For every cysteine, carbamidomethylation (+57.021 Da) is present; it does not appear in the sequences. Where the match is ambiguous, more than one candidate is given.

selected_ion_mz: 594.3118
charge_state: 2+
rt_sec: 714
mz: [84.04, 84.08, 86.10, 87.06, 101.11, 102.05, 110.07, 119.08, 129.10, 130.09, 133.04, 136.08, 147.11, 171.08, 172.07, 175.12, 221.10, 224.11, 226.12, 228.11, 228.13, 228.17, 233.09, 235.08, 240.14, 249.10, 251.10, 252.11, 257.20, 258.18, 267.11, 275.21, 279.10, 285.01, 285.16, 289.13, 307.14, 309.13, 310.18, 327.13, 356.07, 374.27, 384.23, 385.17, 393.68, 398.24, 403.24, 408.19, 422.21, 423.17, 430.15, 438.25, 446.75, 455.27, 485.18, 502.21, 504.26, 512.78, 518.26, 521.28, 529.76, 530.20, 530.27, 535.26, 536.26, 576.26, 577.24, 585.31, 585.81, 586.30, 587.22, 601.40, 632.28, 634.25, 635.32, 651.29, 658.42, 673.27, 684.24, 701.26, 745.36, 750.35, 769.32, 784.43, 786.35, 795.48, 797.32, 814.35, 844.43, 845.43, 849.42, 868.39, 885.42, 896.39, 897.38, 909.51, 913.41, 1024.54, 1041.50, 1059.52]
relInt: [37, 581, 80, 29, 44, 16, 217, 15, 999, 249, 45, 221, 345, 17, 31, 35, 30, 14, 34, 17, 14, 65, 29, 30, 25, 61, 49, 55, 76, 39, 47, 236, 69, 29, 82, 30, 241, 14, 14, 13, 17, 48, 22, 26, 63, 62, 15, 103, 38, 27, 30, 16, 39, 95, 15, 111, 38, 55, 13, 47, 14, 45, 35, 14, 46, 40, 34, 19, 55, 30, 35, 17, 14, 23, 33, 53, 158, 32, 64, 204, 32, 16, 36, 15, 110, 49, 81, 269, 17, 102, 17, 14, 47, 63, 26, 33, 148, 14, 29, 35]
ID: YDNHGNIVKK
Chance of being right: 99%
Modified residues: none
Formula: C52H82N16O16
Monoisotopic mass: 1186.6095 Da
Cleavages seen: 9 of 9
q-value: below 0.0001
Fragment matches:
147.11	y1
275.21	y2
374.27	y3
601.40	y5
658.42	y6
795.48	y7
398.24	y7++
455.27	y8++
1024.54	y9
512.78	y9++
279.10	b2
530.20	b4
587.22	b5
701.26	b6
814.35	b7
913.41	b8
129.10	y1-H2O
130.09	y1-NH3
257.20	y2-H2O
258.18	y2-NH3
446.75	y8-NH3++
504.26	y9-NH3++
684.24	b6-NH3
797.32	b7-NH3
896.39	b8-NH3
251.10	a2
502.21	a4
673.27	a6
786.35	a7
885.42	a8
585.31	p-H2O++
172.07	int GN
224.11	int NH-CO
228.13	int NI
228.17	int VK
252.11	int NH
285.16	int GNI
309.13	int NHG
384.23	int GNIV
422.21	int HGNI
423.17	int NHGN
84.08	imm(K-NH3)
86.10	imm(L/I)
87.06	imm(N)
101.11	imm(K)
110.07	imm(H)
136.08	imm(Y)

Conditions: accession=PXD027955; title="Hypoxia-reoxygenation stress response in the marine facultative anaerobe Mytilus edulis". Taxonomy: Mytilus edulis. Conditions of this sample: material: digestive gland mitochondria; extract: phosphoprotein enrichment; treatment: hypoxia-reoxygenation (10 min anoxia, 15 min reoxygenation). The protein sample was treated with trypsin for digestion. The mass spectrometer was Q Exactive.